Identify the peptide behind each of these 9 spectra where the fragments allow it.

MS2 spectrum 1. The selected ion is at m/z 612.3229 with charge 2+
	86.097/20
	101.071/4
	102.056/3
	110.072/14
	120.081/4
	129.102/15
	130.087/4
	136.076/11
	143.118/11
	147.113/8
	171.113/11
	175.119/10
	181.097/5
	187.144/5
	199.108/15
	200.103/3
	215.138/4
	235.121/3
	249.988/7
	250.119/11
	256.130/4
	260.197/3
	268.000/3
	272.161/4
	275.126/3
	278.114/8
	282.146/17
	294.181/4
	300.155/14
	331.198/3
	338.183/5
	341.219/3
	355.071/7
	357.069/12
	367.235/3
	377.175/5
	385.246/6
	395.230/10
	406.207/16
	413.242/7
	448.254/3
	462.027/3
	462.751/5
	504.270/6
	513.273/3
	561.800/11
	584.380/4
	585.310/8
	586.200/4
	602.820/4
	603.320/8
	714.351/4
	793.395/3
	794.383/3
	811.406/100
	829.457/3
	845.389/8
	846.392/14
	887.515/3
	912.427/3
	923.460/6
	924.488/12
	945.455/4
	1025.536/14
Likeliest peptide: TPTLPEHTATR (confidence 99%)
Mods: none
Formula: C52H86N16O18
Error: +0.5 ppm
Bonds covered: 8 of 10
Protein: Isoform 3 of NTF2-related export protein 2 (NXT2, Q9NPJ8-3)
Position in protein: 43-53
Cleavage: one end was not made by the enzyme
Annotated peaks:
y1 175.119
y4 448.254
y5 585.310
y6 714.351
y7 811.406
y7²⁺ 406.207
y8 924.488
y8²⁺ 462.751
y9 1025.536
y9²⁺ 513.273
y10²⁺ 561.800
b2 199.108
b3 300.155
b4 413.242
y7-H2O 793.395
y7-NH3 794.383
y9-H2O²⁺ 504.270
b2-H2O 181.097
b3-H2O 282.146
b4-H2O 395.230
a2 171.113
a3 272.161
a4 385.246
p-H2O²⁺ 603.320
int(TL-CO) 187.144
int(TL) 215.138
imm L/I 86.097
imm E 102.056
imm H 110.072

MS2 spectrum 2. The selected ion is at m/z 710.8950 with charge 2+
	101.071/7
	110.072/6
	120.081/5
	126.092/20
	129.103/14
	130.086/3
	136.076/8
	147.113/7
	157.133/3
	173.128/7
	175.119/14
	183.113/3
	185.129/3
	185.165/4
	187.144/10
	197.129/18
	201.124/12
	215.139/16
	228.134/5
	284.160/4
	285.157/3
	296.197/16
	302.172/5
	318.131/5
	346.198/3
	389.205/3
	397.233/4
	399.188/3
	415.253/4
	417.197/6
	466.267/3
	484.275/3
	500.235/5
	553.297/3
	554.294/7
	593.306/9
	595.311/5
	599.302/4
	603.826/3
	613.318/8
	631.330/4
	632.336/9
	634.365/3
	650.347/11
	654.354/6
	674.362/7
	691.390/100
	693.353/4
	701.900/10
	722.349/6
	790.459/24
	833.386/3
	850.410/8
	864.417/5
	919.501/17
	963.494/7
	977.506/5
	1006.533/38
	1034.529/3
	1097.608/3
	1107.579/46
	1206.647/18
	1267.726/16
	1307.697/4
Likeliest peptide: ITVTSEVPFSK[+57.0215]R (confidence 70%)
Annotated peaks:
y1 175.119
y5 691.390
y6 790.459
y7 919.501
y8 1006.533
y9 1107.579
y9²⁺ 554.294
y10 1206.647
y10²⁺ 603.826
y11 1307.697
y11²⁺ 654.354
b2 215.139
b4 415.253
b6 631.330
y5-NH3 674.362
y10-NH3²⁺ 595.311
b2-H2O 197.129
b3-H2O 296.197
b5-H2O 484.275
b6-H2O 613.318
a2 187.144
int(TV-CO) 173.128
int(TV-H2O) 183.113
int(TV) 201.124
int(TVT-H2O) 284.160
int(TVT) 302.172
int(TSE) 318.131
int(TVTS) 389.205
int(VTSE) 417.197
imm F 120.081

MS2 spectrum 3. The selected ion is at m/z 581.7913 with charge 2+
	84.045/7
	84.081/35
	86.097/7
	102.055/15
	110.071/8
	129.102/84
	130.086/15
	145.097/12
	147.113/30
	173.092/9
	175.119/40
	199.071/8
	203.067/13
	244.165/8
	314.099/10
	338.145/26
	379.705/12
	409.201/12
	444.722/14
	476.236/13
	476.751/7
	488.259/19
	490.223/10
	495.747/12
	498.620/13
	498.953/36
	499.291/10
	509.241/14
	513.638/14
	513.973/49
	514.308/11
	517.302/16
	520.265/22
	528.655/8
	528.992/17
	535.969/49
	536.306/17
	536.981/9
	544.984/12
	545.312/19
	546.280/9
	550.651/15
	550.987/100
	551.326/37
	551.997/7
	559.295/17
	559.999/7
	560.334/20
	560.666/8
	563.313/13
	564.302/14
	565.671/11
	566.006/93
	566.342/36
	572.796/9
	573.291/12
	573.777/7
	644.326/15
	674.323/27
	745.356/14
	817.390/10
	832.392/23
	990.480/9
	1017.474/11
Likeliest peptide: ATSGDKLNNN[+0.9840]K (confidence 30%); or ATSGDKLN[+0.9840]NNK (confidence 5%)
Positional isomers that this scan does not fully resolve.
Annotated peaks for the leading candidate:
y1 147.113
y4 490.223
y9 990.480
y9²⁺ 495.747
b2 173.092
y1-H2O 129.102
y1-NH3 130.086
a2 145.097
imm K-NH3 84.081
imm L/I 86.097

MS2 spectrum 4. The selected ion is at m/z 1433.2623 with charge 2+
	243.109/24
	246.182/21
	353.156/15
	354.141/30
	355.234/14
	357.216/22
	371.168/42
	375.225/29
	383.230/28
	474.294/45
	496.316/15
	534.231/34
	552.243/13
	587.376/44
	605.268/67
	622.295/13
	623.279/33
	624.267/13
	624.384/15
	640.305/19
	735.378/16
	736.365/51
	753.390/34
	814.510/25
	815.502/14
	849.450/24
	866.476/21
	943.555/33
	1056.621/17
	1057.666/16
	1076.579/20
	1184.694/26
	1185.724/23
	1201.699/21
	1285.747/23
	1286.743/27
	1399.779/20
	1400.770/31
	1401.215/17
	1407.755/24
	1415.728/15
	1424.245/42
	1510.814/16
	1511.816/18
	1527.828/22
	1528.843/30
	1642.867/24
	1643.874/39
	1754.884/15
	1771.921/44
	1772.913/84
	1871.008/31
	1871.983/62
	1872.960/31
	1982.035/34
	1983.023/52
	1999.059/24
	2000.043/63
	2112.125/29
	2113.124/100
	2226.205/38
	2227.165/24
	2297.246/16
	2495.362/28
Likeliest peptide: QNQPTAIIQVEDQN[+0.9840]TGAIENIIVEVK (confidence 85%)
Mods: deamidation on N14
Formula: C123H205N33O45
Error: +11.6 ppm
Bonds covered: 20 of 25
Protein: Transcriptional repressor CTCF (CTCF, P49711)
Position in protein: 664-689
Annotated peaks:
y2 246.182
y3 375.225
y4 474.294
y5 587.376
y7 814.510
y8 943.555
y9 1056.621
y11 1184.694
y12 1285.747
y13 1400.770
y14 1528.843
y15 1643.874
y16 1772.913
y17 1871.983
y18 2000.043
y19 2113.124
y20 2226.205
y21 2297.246
y23 2495.362
b2 243.109
b3 371.168
b6 640.305
b7 753.390
b8 866.476
y3-H2O 357.216
y14-H2O 1510.814
y14-NH3 1511.816
y16-H2O 1754.884
y18-H2O 1982.035
y18-NH3 1983.023
b3-H2O 353.156
b3-NH3 354.141
b5-NH3 552.243
b6-H2O 622.295
b6-NH3 623.279
b7-H2O 735.378
b7-NH3 736.365
b8-NH3 849.450
b10-NH3 1076.579
p-H2O²⁺ 1424.245
int(IIQ) 355.234
int(PTAI) 383.230
int(PTAII) 496.316
y12 M+1 1286.743

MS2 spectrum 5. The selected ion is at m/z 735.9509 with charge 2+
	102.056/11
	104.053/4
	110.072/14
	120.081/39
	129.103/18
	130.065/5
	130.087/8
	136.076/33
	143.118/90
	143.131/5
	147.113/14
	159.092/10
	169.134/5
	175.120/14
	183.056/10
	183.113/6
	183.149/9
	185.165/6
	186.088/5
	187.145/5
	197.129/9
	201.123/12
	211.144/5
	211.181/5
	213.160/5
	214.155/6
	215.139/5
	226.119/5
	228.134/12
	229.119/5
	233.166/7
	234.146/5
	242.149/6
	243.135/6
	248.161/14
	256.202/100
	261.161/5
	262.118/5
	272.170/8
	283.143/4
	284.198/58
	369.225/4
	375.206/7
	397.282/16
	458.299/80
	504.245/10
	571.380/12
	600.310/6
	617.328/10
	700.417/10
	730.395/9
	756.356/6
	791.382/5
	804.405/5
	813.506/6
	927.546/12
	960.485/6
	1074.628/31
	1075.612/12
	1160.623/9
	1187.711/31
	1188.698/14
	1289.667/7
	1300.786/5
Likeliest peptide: [+57.0215]-ILIFNIEIPITK (confidence 85%)
Mods: carbamidomethylation on the N-terminus
Formula: C71H119N15O18
Error: +1.0 ppm
Bonds covered: 10 of 11
Protein: HBS1-like protein (HBS1L, Q9Y450)
Position in protein: 585-596
Annotated peaks:
y1 147.113
y2 248.161
y4 458.299
y5 571.380
y6 700.417
y7 813.506
y8 927.546
y9 1074.628
y10 1187.711
y11 1300.786
b2 284.198
b3 397.282
y1-H2O 129.103
y1-NH3 130.087
a1 143.118
a2 256.202
int(IP-CO) 183.149
int(IT-CO) 187.145
int(IT-H2O) 197.129
int(IP) 211.144
int(IT) 215.139
int(NI) 228.134
int(IF-CO) 233.166
int(IE) 243.135
int(IF) 261.161
int(FN) 262.118
int(IFN) 375.206
int(FNIE) 504.245
imm E 102.056
imm F 120.081

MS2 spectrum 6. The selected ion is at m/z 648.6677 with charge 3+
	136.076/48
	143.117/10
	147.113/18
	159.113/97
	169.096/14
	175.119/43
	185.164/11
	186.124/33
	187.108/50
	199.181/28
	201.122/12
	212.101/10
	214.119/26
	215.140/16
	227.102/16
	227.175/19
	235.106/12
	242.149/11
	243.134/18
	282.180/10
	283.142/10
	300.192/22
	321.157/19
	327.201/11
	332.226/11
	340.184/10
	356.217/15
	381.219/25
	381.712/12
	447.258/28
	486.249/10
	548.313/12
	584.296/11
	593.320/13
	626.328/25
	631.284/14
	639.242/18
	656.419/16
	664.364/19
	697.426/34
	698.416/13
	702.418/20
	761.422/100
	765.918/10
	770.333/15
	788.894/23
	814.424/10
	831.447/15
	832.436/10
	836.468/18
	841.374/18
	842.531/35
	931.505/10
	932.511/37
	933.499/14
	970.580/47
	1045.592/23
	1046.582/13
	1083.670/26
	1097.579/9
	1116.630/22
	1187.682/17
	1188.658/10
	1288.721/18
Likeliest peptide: YAIC[+47.9847]SALAASALPALVM[+15.9949]SK (confidence 35%)
Annotated peaks:
y1 147.113
y6 664.364
y7 761.422
y7²⁺ 381.219
b2 235.106
b7 770.333
b8 841.374
y7-CH4SO 697.426
b6-H2O 639.242
imm Y 136.076

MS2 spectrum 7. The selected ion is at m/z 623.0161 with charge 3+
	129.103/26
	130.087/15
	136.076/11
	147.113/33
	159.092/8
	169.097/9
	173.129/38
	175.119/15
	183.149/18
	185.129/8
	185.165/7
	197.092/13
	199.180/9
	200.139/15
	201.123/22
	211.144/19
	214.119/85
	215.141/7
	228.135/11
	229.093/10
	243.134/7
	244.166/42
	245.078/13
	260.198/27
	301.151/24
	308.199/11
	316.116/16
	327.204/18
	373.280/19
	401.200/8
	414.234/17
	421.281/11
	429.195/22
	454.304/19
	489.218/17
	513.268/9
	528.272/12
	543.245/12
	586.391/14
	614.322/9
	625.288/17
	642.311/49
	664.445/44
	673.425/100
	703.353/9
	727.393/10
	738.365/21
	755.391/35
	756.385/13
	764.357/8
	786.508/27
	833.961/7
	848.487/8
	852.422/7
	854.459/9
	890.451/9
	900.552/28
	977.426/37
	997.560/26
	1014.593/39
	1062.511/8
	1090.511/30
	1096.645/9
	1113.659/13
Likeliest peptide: TVLWNPEDLIPLPIPK plus a sodium ion in place of a proton (+21.982 Da), site not determined (confidence 90%)
Protein: Zinc finger CCCH domain-containing protein 4 (ZC3H4, Q9UPT8)
Position in protein: 976-991
Annotated peaks:
y1 147.113
y2 244.166
y4 454.304
y6 664.445
y14²⁺ 833.961
b2 201.123
b5 614.322
b8 977.426
b9 1090.511
y1-H2O 129.103
y1-NH3 130.087
a2 173.129
int(PLP) 308.199
int(IPLP) 421.281
imm W 159.092

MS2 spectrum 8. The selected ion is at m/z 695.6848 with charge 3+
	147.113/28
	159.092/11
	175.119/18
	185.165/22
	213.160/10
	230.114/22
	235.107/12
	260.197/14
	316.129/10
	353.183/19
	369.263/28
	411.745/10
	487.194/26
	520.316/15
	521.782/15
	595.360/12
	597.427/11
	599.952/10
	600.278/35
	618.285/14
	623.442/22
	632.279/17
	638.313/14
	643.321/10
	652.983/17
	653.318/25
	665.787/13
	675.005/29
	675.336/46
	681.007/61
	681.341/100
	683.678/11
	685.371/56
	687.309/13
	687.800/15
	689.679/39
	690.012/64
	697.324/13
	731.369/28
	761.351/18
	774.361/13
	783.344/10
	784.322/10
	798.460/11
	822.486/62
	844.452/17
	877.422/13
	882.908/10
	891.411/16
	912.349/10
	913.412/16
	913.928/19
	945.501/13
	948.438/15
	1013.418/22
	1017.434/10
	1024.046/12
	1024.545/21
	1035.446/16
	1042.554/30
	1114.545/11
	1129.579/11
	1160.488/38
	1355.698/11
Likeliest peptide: VIRPLDQPSSFDATPYIK and a calcium ion in place of two protons (+37.947 Da), position not fixed by the fragments (confidence 40%)
Annotated peaks:
y1 147.113
y2 260.197
y4 520.316
y11²⁺ 632.279
b2 213.160
b3 369.263
b7 822.486
b7²⁺ 411.745
b12²⁺ 697.324
y12-H2O²⁺ 687.309
y12-NH3²⁺ 687.800
b14-H2O²⁺ 774.361
a2 185.165
p-H2O³⁺ 689.679
p-NH3³⁺ 690.012
int(PLDQPS) 638.313

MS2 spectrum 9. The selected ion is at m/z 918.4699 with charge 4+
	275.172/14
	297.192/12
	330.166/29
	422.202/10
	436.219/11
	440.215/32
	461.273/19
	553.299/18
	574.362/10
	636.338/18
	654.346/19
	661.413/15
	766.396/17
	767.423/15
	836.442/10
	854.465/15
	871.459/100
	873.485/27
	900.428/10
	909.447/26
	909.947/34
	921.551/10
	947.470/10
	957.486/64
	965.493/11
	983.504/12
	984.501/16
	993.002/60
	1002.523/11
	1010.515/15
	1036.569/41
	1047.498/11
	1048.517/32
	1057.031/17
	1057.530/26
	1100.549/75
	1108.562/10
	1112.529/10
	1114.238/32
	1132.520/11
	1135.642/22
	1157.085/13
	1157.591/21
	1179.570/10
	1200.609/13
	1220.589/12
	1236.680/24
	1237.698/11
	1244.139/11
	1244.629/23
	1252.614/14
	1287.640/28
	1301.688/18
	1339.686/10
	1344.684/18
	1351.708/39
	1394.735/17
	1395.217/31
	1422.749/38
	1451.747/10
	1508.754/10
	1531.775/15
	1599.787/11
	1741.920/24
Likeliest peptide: SIEPGGIDITLSSSLSQAGDPITEGNKEPDKTWVK via the M+1 peak (confidence 98%)
Mods: none
Formula: C159H257N41O58
Bonds covered: 15 of 34
Protein: Nuclear receptor coactivator 7 (NCOA7, Q8NI08)
Position in protein: 550-584
Annotated peaks:
y7 873.485
y8 1002.523
y11 1301.688
y13 1531.775
y13²⁺ 766.396
y15 1741.920
y15²⁺ 871.459
y17²⁺ 957.486
y18²⁺ 993.002
y19²⁺ 1057.031
y20²⁺ 1100.549
y21²⁺ 1157.085
y22²⁺ 1200.609
y24²⁺ 1287.640
y28²⁺ 1508.754
y32³⁺ 1114.238
b3 330.166
b7 654.346
b10 983.504
y19-NH3²⁺ 1048.517
b7-H2O 636.338
b10-H2O 965.493
b14-H2O 1339.686
int(PGGID) 440.215
int(PGGIDI) 553.299
b10 M+1 984.501
y19²⁺ M+1 1057.530
y21²⁺ M+1 1157.591

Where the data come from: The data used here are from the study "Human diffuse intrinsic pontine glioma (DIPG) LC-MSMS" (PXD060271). The sample is from Homo sapiens. The peptides come from proteins digested with trypsin. How were the spectra acquired? On Q Exactive HF, using HCD.